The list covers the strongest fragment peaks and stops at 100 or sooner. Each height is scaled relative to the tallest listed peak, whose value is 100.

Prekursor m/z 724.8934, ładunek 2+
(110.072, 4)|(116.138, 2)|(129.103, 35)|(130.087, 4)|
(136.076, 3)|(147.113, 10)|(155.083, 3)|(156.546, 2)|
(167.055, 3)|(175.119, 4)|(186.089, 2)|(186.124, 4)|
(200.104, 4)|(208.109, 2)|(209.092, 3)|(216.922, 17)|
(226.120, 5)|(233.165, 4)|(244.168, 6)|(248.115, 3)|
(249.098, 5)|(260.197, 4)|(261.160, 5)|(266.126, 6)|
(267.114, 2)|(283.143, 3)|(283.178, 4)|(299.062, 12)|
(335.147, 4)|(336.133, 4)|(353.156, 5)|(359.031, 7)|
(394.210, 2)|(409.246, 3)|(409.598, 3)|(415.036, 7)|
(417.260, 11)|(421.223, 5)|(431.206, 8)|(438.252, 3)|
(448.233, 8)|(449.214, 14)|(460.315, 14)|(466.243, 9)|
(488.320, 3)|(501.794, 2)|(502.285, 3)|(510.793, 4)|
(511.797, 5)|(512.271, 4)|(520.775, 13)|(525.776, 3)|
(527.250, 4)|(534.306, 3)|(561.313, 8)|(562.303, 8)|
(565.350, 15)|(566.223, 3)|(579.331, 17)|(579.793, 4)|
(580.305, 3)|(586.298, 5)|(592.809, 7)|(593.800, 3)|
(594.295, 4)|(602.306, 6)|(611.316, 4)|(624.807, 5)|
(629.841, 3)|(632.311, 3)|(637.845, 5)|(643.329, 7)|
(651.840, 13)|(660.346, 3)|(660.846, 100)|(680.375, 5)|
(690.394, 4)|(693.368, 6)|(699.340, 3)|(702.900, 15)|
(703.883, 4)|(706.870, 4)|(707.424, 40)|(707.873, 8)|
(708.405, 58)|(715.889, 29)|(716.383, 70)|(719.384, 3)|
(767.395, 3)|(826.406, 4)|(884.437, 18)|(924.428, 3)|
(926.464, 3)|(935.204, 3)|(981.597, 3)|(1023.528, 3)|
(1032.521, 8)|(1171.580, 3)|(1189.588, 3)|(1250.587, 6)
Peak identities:
716.383 parent-NH3++
129.103 y(1)-H2O+
715.889 parent-H2O++
884.437 b(7)+
565.350 y(4)+
520.775 b(8)++
651.840 b(10)++
417.260 b(3)+
147.113 y(1)+
1032.521 y(8)+
448.233 y(7)++
643.329 b(10)-NH3++
602.306 b(9)++
586.298 y(9)-NH3++
680.375 y(5)+
261.160 b(2)+
353.156 int. HQS
335.147 int. HQS-H2O
110.072 H immonium
130.087 y(1)-NH3+
233.165 a(2)+
409.246 y(3)+
593.800 b(9)-NH3++
136.076 Y immonium
Best hit: FIRHQSDRYVK 99%
Mods: none
Chemical formula: C65H101N21O17
Theoretical neutral mass: 1447.7684 Da
Precursor error: +2.6 ppm
Backbone bonds with an ion: 8 of 10
Precursor neutral mass: 1447.772 Da

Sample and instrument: The sample was sourced from Mus musculus. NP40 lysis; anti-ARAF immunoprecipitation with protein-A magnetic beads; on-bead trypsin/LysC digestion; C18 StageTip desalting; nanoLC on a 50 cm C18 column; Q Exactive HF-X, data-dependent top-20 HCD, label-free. The sample: strain: NRAS-mutated mouse melanoma cells; material: cultured melanoma cells; medium: HAM F-12 with 10% fetal bovine serum; extract: anti-ARAF immunoprecipitation, on-bead tryptic digest. For digestion, trypsin was used. Run on Q Exactive HF-X, fragmented with HCD.